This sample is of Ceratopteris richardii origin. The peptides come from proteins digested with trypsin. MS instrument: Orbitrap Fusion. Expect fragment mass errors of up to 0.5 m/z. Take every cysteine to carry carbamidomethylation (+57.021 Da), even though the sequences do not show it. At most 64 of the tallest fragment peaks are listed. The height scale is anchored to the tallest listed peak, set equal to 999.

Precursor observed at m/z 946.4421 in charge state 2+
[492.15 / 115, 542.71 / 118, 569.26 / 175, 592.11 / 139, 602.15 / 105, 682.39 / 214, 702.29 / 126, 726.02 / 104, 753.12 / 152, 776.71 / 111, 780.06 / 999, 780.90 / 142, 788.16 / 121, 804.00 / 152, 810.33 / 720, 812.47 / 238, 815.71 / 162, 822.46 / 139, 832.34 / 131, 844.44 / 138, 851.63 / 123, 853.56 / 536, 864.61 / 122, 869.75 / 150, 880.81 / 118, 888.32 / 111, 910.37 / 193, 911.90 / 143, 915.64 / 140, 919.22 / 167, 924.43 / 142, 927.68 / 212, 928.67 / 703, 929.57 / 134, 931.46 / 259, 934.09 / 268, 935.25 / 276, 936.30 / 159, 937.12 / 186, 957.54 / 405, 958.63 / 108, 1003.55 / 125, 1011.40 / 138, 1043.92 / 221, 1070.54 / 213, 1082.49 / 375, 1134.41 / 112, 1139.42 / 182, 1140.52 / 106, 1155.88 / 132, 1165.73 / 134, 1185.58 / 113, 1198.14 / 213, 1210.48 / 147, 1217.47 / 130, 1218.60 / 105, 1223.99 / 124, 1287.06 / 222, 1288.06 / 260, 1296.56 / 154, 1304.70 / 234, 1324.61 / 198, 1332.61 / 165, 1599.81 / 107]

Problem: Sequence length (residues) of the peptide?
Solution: Its length is 17 residues.

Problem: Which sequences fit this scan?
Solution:
1) ADFPEDFLFGAITSSM[+15.9949]K, 99%

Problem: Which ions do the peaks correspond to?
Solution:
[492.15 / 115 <none>, 542.71 / 118 <none>, 569.26 / 175 <y5+>, 592.11 / 139 <none>, 602.15 / 105 <none>, 682.39 / 214 <y6+>, 702.29 / 126 <none>, 726.02 / 104 <none>, 753.12 / 152 <y7+>, 776.71 / 111 <none>, 780.06 / 999 <y14++>, 780.90 / 142 <none>, 788.16 / 121 <none>, 804.00 / 152 <none>, 810.33 / 720 <y8+>, 812.47 / 238 <none>, 815.71 / 162 <none>, 822.46 / 139 <b7+>, 832.34 / 131 <none>, 844.44 / 138 <none>, 851.63 / 123 <none>, 853.56 / 536 <y15++>, 864.61 / 122 <none>, 869.75 / 150 <none>, 880.81 / 118 <none>, 888.32 / 111 <none>, 910.37 / 193 <none>, 911.90 / 143 <none>, 915.64 / 140 <none>, 919.22 / 167 <none>, 924.43 / 142 <none>, 927.68 / 212 <none>, 928.67 / 703 <none>, 929.57 / 134 <none>, 931.46 / 259 <none>, 934.09 / 268 <none>, 935.25 / 276 <b8+>, 936.30 / 159 <b8+ isotope>, 937.12 / 186 <none>, 957.54 / 405 <y9+>, 958.63 / 108 <y9+ isotope>, 1003.55 / 125 <none>, 1011.40 / 138 <none>, 1043.92 / 221 <none>, 1070.54 / 213 <y10+>, 1082.49 / 375 <b9+>, 1134.41 / 112 <none>, 1139.42 / 182 <b10+>, 1140.52 / 106 <b10+ isotope>, 1155.88 / 132 <none>, 1165.73 / 134 <none>, 1185.58 / 113 <none>, 1198.14 / 213 <none>, 1210.48 / 147 <b11+>, 1217.47 / 130 <y11+>, 1218.60 / 105 <y11+ isotope>, 1223.99 / 124 <none>, 1287.06 / 222 <none>, 1288.06 / 260 <none>, 1296.56 / 154 <none>, 1304.70 / 234 <none>, 1324.61 / 198 <none>, 1332.61 / 165 <y12+>, 1599.81 / 107 <none>]